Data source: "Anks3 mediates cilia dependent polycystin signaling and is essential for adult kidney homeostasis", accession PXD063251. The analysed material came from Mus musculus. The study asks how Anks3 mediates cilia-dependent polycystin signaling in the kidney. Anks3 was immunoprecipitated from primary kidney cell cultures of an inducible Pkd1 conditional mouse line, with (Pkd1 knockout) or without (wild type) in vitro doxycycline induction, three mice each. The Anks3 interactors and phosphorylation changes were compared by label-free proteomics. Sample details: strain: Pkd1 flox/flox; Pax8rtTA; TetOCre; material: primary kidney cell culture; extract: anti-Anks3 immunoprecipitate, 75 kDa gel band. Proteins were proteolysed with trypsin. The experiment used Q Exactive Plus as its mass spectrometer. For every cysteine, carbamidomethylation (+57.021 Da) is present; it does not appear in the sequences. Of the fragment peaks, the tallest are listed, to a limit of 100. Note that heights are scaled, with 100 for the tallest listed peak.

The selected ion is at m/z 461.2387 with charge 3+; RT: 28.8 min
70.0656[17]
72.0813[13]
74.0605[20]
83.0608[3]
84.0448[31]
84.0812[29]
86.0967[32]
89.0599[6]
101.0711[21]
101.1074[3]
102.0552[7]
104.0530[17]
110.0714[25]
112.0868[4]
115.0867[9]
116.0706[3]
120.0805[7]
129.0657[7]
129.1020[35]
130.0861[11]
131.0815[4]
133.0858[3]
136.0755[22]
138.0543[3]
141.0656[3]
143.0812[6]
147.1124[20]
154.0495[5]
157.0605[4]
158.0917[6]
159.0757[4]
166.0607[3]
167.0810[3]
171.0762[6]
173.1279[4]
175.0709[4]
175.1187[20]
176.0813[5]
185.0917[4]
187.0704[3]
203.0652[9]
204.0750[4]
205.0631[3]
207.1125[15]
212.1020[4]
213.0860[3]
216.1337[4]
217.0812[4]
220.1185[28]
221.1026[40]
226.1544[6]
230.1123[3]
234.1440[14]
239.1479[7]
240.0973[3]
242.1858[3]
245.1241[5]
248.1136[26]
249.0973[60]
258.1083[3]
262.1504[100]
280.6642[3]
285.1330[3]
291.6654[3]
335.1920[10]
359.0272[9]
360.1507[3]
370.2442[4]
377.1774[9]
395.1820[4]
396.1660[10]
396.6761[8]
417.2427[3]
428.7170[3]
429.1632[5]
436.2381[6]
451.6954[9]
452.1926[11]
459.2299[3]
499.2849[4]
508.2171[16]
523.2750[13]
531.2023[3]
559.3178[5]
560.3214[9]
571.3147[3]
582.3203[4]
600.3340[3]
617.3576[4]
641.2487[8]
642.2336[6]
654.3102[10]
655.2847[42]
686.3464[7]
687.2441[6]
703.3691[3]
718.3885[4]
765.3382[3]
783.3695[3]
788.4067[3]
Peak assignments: y1++ = 74.06, imm E-H2O = 84.04, imm K-NH3 = 84.08, imm L/I = 86.10, imm Q = 101.07, a1 = 101.11, imm E = 102.06, imm M = 104.05, y1-H2O = 129.10, y1-NH3 = 130.09, y1 = 147.11, y2-H2O = 216.13, y2 = 234.14, b2 = 242.19, b5-H2O++ = 291.67, y3 = 335.19, b3 = 370.24, y4 = 436.24, b4 = 499.28, y5 = 523.28, b5-H2O = 582.32, b5 = 600.33, y6 = 654.31, y7-NH3 = 765.34
Hits:
1) KLQETQMSTTSK | firm
Mods: none
Monoisotopic mass: 1380.6919 Da
Error: +1.7 ppm
Bonds covered: 10 of 11
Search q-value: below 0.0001
Protein match: Homeobox protein cut-like 1 (Cux1, P53564)
Position in protein: 178-189
Organism: Mus musculus
Neutral mass: 1380.694 Da
Residues the ladder does not order: K1-L2